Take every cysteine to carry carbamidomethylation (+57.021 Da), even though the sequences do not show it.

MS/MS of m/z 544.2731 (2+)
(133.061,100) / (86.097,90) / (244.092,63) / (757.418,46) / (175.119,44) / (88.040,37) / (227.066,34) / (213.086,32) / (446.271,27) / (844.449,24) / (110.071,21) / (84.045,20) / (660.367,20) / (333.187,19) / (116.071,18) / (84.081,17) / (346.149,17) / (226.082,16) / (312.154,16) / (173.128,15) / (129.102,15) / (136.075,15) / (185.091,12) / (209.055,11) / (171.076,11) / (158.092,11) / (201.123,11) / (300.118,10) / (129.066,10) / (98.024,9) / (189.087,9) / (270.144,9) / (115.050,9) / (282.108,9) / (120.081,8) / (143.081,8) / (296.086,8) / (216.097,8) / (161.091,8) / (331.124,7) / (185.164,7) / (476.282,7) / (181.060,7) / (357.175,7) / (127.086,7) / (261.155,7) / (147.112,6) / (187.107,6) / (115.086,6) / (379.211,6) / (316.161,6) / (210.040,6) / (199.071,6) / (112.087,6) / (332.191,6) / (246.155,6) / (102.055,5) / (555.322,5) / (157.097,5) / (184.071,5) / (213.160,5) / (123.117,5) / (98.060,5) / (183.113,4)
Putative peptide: DQSPDVLSAR, confident
Mods: none
Calculated monoisotopic mass: 1086.5306 Da
Mass error: +1.0 ppm
Protein's organism: Vicugna pacos
Neutral mass: 1086.532 Da
Peak identities:
- Imm-L/I, 86.097
- b2, 244.092
- y7, 757.418
- y1, 175.119
- a1, 88.040
- b2-NH3, 227.066
- int PD, 213.086
- y4, 446.271
- y8, 844.449
- Imm-Q-NH3, 84.045
- y6, 660.367
- y3, 333.187
- b2-H2O, 226.082
- int PDV, 312.154
- int LS-CO, 173.128
- int SP, 185.091
- y1-NH3, 158.092
- int LS, 201.123
- int SPD, 300.118
- int SPD-H2O, 282.108
- a2, 216.097
- b3, 331.124
- int VL-CO, 185.164
- y7++, 379.211
- y3-NH3, 316.161
- Imm-R-NH3, 112.087
- y2, 246.155
- int SP-CO, 157.097
- int VL, 213.160
- int LS-H2O, 183.113

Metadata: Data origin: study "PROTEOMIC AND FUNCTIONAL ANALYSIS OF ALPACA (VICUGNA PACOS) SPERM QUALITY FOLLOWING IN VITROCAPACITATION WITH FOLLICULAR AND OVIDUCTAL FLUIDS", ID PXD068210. Biological source: Vicugna pacos. enzyme=trypsin. The peptide ions were fragmented by HCD; the mass spectrometer was Q Exactive.